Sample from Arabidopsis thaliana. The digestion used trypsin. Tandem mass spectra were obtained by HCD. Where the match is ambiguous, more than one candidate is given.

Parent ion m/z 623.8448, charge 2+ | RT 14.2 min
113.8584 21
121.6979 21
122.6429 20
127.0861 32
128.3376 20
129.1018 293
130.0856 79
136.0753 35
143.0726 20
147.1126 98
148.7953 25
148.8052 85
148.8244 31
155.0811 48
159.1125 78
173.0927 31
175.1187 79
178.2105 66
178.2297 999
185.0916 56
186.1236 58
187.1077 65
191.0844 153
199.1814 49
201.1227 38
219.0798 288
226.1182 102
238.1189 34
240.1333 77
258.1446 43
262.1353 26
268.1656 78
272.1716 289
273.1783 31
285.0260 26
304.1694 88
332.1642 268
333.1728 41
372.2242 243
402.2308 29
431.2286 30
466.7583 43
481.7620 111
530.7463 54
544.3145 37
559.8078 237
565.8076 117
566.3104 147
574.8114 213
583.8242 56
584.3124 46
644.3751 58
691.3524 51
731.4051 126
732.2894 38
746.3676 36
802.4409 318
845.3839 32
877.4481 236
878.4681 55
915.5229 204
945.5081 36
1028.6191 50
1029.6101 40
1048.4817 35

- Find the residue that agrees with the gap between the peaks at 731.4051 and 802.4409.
  For a gap of 71.0358, the match is alanine (A), with residue mass 71.0371.

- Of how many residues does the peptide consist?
  Number of residues: 12.

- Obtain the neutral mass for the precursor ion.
  The expression (m/z − 1.00728) × 2 evaluates to 1245.675 Da.

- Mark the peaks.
  y1 +K	147.1126
y3 +PQ	372.2242
y6 +SGK	644.3751
y7 +S	731.4051
y8 +A	802.4409
y9 +L	915.5229
y10 +L	1028.6191
b2 +M(ox)A	219.0798
b3 +L	332.1642
y1-H2O	129.1018
y1-NH3	130.0856
y2-NH3	258.1446
b2-CH4SO	155.0811
b3-CH4SO	268.1656
a2	191.0844
a3	304.1694

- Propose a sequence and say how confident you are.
  M(ox)ALLASSGKPQK (prob. 0.99)

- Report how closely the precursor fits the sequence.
  Expected m/z 623.8448; deviation 0.0 ppm.

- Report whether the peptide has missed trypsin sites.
  No.

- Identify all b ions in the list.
  b2 and b3.

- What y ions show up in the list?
  y1, y3, y6, y7, y8, y9 and y10.